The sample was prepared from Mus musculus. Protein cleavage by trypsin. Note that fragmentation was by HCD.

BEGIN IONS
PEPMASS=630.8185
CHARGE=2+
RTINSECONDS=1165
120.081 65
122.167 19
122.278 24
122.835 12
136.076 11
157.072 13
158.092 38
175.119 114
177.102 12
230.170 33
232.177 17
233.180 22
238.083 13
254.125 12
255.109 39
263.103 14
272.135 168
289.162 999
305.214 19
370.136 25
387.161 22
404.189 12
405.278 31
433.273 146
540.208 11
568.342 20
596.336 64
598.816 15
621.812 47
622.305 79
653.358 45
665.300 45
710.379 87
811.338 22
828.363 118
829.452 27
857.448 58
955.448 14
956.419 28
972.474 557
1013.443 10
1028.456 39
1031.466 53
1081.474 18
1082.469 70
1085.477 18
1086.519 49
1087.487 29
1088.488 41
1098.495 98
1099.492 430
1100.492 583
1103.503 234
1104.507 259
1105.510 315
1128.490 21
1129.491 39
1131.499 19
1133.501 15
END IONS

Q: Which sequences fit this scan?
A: (tmtpro)-QYGGFDNR 0.99

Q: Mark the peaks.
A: 120.08: Imm-F, 136.08: Imm-Y, 158.09: y1-NH3, 175.12: y1, 263.10: internal FD, 272.14: y2-NH3, 289.16: y2, 305.21: tag ion, 387.16: y3-NH3, 404.19: y3, 405.28: a1, 433.27: b1, 568.34: a2, 596.34: b2, 621.81: precursor-H2O++, 622.31: precursor-NH3++, 653.36: b3, 665.30: y6, 710.38: b4, 811.34: y7-NH3, 828.36: y7, 829.45: a5, 857.45: b5, 955.45: b6-NH3, 972.47: b6, 1086.52: b7

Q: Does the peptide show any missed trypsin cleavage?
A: No.